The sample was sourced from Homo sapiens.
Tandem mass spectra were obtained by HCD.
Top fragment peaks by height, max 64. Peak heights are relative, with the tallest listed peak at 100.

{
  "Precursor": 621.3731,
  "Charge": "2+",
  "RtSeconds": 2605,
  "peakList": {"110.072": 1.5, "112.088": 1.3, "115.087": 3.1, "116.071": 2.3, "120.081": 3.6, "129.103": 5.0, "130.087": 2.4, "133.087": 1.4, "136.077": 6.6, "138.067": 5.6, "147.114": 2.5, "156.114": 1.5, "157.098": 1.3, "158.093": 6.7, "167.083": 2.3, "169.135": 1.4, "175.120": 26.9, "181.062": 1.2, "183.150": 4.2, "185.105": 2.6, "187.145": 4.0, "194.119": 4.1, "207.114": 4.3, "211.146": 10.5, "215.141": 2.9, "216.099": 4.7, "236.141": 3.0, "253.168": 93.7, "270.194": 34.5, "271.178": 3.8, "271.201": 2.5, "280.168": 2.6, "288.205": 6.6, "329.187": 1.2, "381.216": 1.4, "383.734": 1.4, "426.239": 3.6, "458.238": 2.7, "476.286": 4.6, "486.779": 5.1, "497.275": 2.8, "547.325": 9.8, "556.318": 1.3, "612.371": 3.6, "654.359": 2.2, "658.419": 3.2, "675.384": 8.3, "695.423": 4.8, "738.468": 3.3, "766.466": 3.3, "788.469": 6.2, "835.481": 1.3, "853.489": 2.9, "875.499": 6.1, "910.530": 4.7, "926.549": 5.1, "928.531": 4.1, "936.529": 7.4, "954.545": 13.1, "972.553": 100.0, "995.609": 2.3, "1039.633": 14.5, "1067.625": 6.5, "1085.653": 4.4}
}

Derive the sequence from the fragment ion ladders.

Neutral precursor mass: 1240.732 Da, from m/z 621.3731 at charge 2+.

y-ion ladder, read starting at the C-terminus, from H2O plus a proton (19.018):
y1 175.120: +156.102 = R
y2 288.205: +113.085 = L/I
y4 476.286: +188.081 = a gap that fits G + M, or S + T (order open)
y5 547.325: +71.039 = A
y6 675.384: +128.059 = Q
y7 788.469: +113.085 = L/I
y8 875.499: +87.030 = S
y9 972.553: +97.054 = P
Delta (MH+ - last y): 269.19 = a gap that fits L/I + R (order open)

The b-ion series, read from the N-terminus, with a start of 1.007 (one proton):
b2 270.194: +269.187 = a gap that fits L/I + R (order open)
b(n) 695.423: +425.229 = residues not identified by this step
b(n) 766.466: +71.043 = A
b(n) 853.489: +87.023 = S
b(n) 954.545: +101.056 = T
b(n) 1067.625: +113.080 = L/I
Delta mass, final b ion to full peptide (MH+ minus water): 156.10 = R

These steps get as far as {269.187}PSLQASTLR, leaving the gaps open. L is written for L/I.

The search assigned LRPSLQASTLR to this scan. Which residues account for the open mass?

- LR: calculated 269.185, observed 269.187
Calculated mass 1240.725 Da; observed 1240.732 Da.

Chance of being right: 99%
Peak annotations: immonium R-NH3 (112.088) | y1-NH3 (158.093) | y1 (175.120) | internal-TL-CO (187.145) | internal-TL (215.141) | b2-NH3 (253.168) | b2 (270.194) | y2-NH3 (271.178) | y2 (288.205) | y6-H2O²⁺ (329.187) | b7²⁺ (383.734) | internal-PSLQ (426.239) | y4 (476.286) | y9²⁺ (486.779) | internal-PSLQA (497.275) | y5 (547.325) | y10-NH3²⁺ (556.318) | precursor-H2O²⁺ (612.371) | y6 (675.384) | b6 (695.423) | a7 (738.468) | b7 (766.466) | y7 (788.469) | b8-H2O (835.481) | b8 (853.489) | y8 (875.499) | a9 (926.549) | b9-H2O (936.529) | b9 (954.545) | y9 (972.553) | a10 (1039.633) | b10 (1067.625)